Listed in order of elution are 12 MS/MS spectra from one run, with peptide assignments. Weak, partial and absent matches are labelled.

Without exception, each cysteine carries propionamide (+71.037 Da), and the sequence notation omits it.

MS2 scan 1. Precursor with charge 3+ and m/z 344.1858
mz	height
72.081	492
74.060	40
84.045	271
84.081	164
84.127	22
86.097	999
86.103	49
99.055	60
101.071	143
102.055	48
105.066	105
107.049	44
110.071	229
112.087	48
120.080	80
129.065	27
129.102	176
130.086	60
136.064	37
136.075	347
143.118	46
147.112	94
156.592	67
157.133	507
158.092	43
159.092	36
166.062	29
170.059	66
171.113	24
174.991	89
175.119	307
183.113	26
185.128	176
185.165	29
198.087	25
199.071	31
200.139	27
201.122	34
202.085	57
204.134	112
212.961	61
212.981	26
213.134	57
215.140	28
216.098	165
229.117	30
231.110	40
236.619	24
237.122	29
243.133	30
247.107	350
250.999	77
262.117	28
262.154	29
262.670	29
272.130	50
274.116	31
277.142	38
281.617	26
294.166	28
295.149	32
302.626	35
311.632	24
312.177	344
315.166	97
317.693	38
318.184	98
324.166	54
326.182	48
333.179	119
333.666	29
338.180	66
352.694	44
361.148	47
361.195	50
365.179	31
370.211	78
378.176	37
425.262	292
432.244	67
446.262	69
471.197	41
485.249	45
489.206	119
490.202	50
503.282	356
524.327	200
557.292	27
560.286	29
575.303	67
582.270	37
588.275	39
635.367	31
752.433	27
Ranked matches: {"QYSQVIHR": "98%"}
Marked peaks: L/I immonium at 86.10, V immonium at 72.08, Y immonium at 136.08, y2 at 312.18, y1 at 175.12, y3 at 425.26, Q-NH3 immonium at 84.05, H immonium at 110.07, y4 at 524.33, internal SQ at 216.10, a1 at 101.07, b4-H2O at 489.21, y5-NH3²⁺ at 318.18, internal SQV at 315.17, y6²⁺ at 370.21, y2²⁺ at 156.59, prec-H2O³⁺ at 338.18, y3²⁺ at 213.13, b4-NH3 at 490.20, R-NH3 immonium at 112.09, b3-H2O at 361.15, y1-NH3 at 158.09, b5-H2O at 588.28, y2-NH3 at 295.15, b2-H2O at 274.12, y5-NH3 at 635.37, y4²⁺ at 262.67, y2-H2O at 294.17, internal SQ-H2O at 198.09

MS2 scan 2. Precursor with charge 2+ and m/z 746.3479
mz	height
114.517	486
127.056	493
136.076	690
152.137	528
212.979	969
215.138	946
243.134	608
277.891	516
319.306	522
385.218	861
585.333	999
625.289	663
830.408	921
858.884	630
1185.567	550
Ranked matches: {"LESGM[Oxidation]QNMSIHTK": "85%", "none of these": "15%"}
Marked peaks: y5 at 585.33, a2 at 215.14, y3 at 385.22, y11²⁺ at 625.29, b2 at 243.13, y11-CH4SO at 1185.57

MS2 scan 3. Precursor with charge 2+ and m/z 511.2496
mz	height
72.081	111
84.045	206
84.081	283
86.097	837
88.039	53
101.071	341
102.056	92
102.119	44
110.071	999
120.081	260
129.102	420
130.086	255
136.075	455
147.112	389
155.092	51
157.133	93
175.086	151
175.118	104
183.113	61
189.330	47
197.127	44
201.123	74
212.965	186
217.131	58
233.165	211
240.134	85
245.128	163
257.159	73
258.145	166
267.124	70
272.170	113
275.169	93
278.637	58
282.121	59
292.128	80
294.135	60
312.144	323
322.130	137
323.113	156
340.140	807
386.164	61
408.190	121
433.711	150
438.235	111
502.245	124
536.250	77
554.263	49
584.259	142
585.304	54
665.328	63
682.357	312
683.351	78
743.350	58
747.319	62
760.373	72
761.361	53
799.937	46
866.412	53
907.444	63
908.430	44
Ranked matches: {"HW[Oxidation]PFYQK": "75%", "none of these": "25%"}
Marked peaks: H immonium at 110.07, b2 at 340.14, Y immonium at 136.08, y1-H2O at 129.10, y1 at 147.11, Q immonium at 101.07, a2 at 312.14, y5 at 682.36, K-NH3 immonium at 84.08, F immonium at 120.08, y1-NH3 at 130.09, Q-NH3 immonium at 84.05, y2-NH3 at 258.15, internal PF at 245.13, b4 at 584.26, b2-H2O at 322.13, prec-H2O²⁺ at 502.25, internal PFY at 408.19, y3 at 438.24, y2 at 275.17, internal YQ at 292.13, internal PFYQ at 536.25, y2-H2O at 257.16, y5-NH3 at 665.33, b5 at 747.32, internal PF-CO at 217.13, y4 at 585.30

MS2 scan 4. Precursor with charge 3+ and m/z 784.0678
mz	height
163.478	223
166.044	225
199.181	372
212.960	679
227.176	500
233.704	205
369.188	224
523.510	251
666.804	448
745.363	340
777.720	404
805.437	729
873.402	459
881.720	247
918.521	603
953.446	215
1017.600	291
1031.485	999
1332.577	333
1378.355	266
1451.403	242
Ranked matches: {"RPDFQTTGQWDVITEKDGKK selected as M+1": "90%"}
Marked peaks: b9 at 1031.49, y7 at 805.44, y8 at 918.52, b11²⁺ at 666.80, prec-H2O³⁺ at 777.72, b6 at 745.36, b11 at 1332.58, y9 at 1017.60, b3 at 369.19

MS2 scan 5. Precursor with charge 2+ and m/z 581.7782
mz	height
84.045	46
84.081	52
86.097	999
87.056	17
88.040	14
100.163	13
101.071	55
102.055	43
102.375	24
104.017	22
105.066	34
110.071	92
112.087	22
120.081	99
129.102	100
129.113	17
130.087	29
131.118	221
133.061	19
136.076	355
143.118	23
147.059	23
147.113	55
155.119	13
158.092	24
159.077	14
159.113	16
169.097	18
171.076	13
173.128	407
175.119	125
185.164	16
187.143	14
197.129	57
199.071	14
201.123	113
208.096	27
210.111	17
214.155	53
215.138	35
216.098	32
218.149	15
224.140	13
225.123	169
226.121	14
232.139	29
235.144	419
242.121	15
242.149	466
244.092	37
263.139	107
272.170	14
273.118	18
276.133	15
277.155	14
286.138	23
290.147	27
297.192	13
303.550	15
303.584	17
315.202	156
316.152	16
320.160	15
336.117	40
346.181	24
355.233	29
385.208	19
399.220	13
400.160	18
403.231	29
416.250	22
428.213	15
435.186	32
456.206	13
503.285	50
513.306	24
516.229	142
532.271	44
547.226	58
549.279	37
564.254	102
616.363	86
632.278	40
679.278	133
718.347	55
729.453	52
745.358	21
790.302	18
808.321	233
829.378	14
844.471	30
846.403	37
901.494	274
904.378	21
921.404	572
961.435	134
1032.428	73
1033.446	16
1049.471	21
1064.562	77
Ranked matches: {"IQLEDW[Dioxidation]NGR": "90%"}
Marked peaks: L/I immonium at 86.10, y7 at 921.40, b2 at 242.15, y6 at 808.32, b2-NH3 at 225.12, y8-H2O²⁺ at 516.23, y5 at 679.28, y1 at 175.12, y4 at 564.25, y8-NH3 at 1032.43, y4-NH3 at 547.23, Q immonium at 101.07, a2 at 214.16, E-H2O immonium at 84.05, E immonium at 102.06, y2 at 232.14, b3 at 355.23, y3 at 346.18, y1-NH3 at 158.09, R-NH3 immonium at 112.09, y8 at 1049.47, y7-NH3 at 904.38, y6-H2O at 790.30, R immonium at 129.11, N immonium at 87.06, D immonium at 88.04, b2-H2O at 224.14

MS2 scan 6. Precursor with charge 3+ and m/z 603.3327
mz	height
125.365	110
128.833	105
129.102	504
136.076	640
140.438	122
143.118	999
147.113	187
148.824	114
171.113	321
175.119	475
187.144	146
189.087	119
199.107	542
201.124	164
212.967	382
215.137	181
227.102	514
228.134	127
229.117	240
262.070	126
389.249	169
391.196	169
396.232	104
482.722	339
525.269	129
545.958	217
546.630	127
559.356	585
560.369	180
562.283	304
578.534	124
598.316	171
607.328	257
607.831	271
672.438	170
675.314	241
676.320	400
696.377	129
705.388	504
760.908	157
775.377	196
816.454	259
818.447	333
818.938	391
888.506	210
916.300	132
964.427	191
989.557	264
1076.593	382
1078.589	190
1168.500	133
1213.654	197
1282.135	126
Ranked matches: {"AVPEPVHSTSEIGILTR selected as M+2": "99%"}
Marked peaks: a2 at 143.12, y5 at 559.36, y13²⁺ at 705.39, y1 at 175.12, y10 at 1076.59, y15²⁺ at 818.45, b2 at 171.11, y11²⁺ iso1 at 607.83, y9 at 989.56, y11²⁺ at 607.33, y15³⁺ at 545.96, y8 at 888.51, y11 at 1213.65, y11-H2O²⁺ at 598.32, y6 at 672.44, y3 at 389.25, y14-H2O²⁺ at 760.91, y13-H2O²⁺ at 696.38

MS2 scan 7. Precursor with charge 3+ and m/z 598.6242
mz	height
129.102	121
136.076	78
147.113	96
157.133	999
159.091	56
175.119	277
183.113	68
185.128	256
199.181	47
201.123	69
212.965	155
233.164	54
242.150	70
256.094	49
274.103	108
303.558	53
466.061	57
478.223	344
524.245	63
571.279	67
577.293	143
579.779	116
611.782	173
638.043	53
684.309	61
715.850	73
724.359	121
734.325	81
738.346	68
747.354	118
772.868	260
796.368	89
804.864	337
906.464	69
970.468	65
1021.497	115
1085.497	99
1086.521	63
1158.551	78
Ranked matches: {"ALDGTIHDVM[Oxidation]FVSTDR selected as M+1": "99%"}
Marked peaks: a2 at 157.13, y4 at 478.22, y14²⁺ at 804.86, y1 at 175.12, y14-CH4SO²⁺ at 772.87, b2 at 185.13, y10²⁺ at 611.78, y5 at 577.29, y6 at 724.36, y13²⁺ at 747.35, y10-CH4SO²⁺ at 579.78, y9-CH4SO at 1021.50, internal DGT at 274.10, y9 at 1085.50, y10-CH4SO at 1158.55, y8-CH4SO at 906.46, y13-H2O²⁺ at 738.35, y8 at 970.47, internal DGT-H2O at 256.09

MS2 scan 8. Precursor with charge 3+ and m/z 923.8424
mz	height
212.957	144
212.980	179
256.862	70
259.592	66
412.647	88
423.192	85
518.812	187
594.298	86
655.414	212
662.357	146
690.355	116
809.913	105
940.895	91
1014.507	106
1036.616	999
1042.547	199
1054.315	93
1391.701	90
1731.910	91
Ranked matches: {"LKGSGGVSGGIEPGGPGGPGIPGGGLPQVALK selected as M+2": "60%", "none of these": "40%"}
Marked peaks: y11 at 1036.62, y6 at 655.41, b12 at 1042.55, y11²⁺ at 518.81, b20²⁺ at 809.91, b21 at 1731.91

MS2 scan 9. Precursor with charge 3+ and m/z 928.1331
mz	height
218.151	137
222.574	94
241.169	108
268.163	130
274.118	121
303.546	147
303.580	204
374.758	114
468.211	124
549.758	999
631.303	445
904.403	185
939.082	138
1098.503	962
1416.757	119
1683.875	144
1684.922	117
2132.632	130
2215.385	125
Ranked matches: {"NKLTLESGTDFPLPAVPPGTDPETER selected as M+1": "50%", "N[Deamidated]KLTLESGTDFPLPAVPPGTDPETER": "10%", "none of these": "40%"}
Marked peaks (top candidate): y10²⁺ at 549.76, y10 at 1098.50, y5 at 631.30, y8 at 904.40, b16 at 1683.88, internal PAV at 268.16, internal PPGTD at 468.21, b13 at 1416.76

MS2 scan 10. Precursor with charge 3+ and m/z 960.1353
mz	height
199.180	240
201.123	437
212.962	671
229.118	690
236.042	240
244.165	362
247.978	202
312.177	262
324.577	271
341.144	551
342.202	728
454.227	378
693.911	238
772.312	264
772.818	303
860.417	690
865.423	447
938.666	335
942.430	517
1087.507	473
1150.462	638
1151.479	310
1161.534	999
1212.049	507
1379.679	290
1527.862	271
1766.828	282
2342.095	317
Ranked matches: {"EVIITPNSAWGGEGSLGCGIGYGYLHR selected as M+1": "90%"}
Marked peaks: y22²⁺ at 1161.53, b3 at 342.20, b2 at 229.12, y23²⁺ at 1212.05, y7 at 865.42, a2 at 201.12, y12 at 1379.68, y17 at 1766.83, y2 at 312.18

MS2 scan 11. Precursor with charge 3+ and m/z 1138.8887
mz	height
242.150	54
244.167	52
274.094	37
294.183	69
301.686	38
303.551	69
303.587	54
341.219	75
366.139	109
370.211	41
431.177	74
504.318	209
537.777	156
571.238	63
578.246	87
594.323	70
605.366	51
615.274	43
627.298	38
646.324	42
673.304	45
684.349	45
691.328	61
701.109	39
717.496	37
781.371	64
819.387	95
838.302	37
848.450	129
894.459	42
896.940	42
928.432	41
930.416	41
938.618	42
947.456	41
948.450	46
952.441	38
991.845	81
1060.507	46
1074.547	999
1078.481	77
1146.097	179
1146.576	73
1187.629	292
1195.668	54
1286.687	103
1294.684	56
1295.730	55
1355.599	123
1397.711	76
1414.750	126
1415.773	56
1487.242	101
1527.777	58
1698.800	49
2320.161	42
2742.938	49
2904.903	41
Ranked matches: {"TAEEFLQQMNYSTNTQIQVLPEGGETPIFK selected as M+1": "75%", "TAEEFLQQMNYSTN[Deamidated]TQIQVLPEGGETPIFK": "15%"}
Marked peaks (top candidate): y10 at 1074.55, y11 at 1187.63, y4 at 504.32, y10²⁺ at 537.78, y8 at 848.45, y13 at 1414.75, b11 at 1355.60, y12 at 1286.69, b7 at 819.39, b5 at 578.25, b9 at 1078.48, internal IQV at 341.22, b4 at 431.18, y11²⁺ at 594.32, y2 at 294.18, internal PEGGET at 571.24, b6 at 691.33, internal LQ at 242.15, y5 at 605.37, internal LQQ at 370.21, b8-NH3 at 930.42, b8 at 947.46

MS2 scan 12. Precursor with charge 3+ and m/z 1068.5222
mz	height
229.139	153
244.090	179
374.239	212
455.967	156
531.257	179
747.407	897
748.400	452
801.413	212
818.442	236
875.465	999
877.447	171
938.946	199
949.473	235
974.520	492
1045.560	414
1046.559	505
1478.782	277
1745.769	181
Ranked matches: {"SAFGFSVASIGDVNQDGFQDIAVGAPFEGLGK selected as M+3": "35%", "SAFGFSVASIGDVN[Deamidated]QDGFQDIAVGAPFEGLGK selected as M+2": "15%", "SAFGFSVASIGDVNQDGFQ[Deamidated]DIAVGAPFEGLGK selected as M+2": "5%", "none of these": "45%"}
Marked peaks (top candidate): y9 at 875.47, y7 at 747.41, y11 iso1 at 1046.56, y10 at 974.52, y11 at 1045.56, y8 at 818.44, b10-H2O at 949.47, y4 at 374.24, y8-NH3 at 801.41

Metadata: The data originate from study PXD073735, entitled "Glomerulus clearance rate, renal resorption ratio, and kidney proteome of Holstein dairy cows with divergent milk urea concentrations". Sample: Bos taurus. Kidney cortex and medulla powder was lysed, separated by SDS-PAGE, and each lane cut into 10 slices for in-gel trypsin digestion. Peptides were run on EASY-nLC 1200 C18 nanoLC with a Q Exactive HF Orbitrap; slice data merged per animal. Conditions of this sample: strain: German Holstein; material: kidney cortex and medulla; medium: total mixed ration, 15% crude protein. Peptides were produced with trypsin as the protease. These spectra were measured on Q Exactive HF.